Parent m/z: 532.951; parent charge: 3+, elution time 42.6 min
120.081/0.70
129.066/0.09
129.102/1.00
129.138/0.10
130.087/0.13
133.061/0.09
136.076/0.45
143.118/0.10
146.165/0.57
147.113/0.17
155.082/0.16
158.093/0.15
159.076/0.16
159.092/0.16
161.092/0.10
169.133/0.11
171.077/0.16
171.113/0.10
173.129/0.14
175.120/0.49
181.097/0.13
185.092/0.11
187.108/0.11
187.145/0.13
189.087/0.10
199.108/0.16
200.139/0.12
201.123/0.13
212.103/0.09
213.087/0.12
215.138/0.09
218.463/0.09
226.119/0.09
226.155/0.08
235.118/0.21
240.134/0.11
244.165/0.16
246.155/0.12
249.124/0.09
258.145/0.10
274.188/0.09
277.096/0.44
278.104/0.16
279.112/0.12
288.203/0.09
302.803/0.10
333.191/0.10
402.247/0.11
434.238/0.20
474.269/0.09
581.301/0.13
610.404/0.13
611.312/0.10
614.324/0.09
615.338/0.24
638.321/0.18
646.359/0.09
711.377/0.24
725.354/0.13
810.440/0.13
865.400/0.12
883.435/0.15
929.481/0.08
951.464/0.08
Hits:
#1 STAKNLVGTSGFTSAR 0.99
Molecular formula: C67H113N21O24
Explained intensity: 30%
Backbone bonds with an ion: 10 of 15
Fragment assignments:
120.081/0.70 imm F
129.066/0.09 none
129.102/1.00 none
129.138/0.10 none
130.087/0.13 none
133.061/0.09 none
136.076/0.45 none
143.118/0.10 none
146.165/0.57 none
147.113/0.17 none
155.082/0.16 none
158.093/0.15 y1-17
159.076/0.16 none
159.092/0.16 none
161.092/0.10 a2
169.133/0.11 none
171.077/0.16 b2-18
171.113/0.10 none
173.129/0.14 none
175.120/0.49 y1
181.097/0.13 none
185.092/0.11 none
187.108/0.11 none
187.145/0.13 none
189.087/0.10 b2
199.108/0.16 none
200.139/0.12 none
201.123/0.13 none
212.103/0.09 none
213.087/0.12 none
215.138/0.09 none
218.463/0.09 none
226.119/0.09 none
226.155/0.08 none
235.118/0.21 none
240.134/0.11 int VGT-18
244.165/0.16 none
246.155/0.12 y2
249.124/0.09 none
258.145/0.10 int VGT
274.188/0.09 none
277.096/0.44 none
278.104/0.16 none
279.112/0.12 none
288.203/0.09 none
302.803/0.10 none
333.191/0.10 y3
402.247/0.11 none
434.238/0.20 y4
474.269/0.09 none
581.301/0.13 y5
610.404/0.13 none
611.312/0.10 none
614.324/0.09 none
615.338/0.24 b6
638.321/0.18 y6
646.359/0.09 none
711.377/0.24 none
725.354/0.13 y7
810.440/0.13 none
865.400/0.12 y9-18
883.435/0.15 y9
929.481/0.08 none
951.464/0.08 none

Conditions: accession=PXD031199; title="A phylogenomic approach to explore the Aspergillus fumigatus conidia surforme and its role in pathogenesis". Conditions of this sample: material: conidial surface peptides (trypsin shaving); medium: potato dextrose agar. The sample was digested using trypsin. What were the spectra measured on? Q Exactive HF.